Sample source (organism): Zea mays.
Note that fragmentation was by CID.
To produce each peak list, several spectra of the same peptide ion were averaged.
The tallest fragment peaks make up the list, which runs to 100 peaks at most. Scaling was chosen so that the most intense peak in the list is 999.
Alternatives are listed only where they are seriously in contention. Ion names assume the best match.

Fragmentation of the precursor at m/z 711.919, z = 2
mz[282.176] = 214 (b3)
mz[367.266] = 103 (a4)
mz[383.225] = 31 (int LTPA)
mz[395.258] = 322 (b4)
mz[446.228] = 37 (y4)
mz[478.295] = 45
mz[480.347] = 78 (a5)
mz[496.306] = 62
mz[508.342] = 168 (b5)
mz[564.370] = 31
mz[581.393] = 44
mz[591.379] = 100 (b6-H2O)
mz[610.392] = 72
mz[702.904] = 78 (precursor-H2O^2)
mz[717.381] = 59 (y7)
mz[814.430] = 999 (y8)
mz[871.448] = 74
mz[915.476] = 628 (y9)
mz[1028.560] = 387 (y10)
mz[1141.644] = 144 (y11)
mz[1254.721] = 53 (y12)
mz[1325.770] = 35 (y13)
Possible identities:
1. PALLLTPATVAEAR	0.99
Chemical formula: C64H111N17O19 | Theoretical neutral mass: 1421.8242 Da | Share of listed intensity explained: 91% | Bond coverage: 8 of 13 | Order not shown by the fragments: A8-V10, A11-R14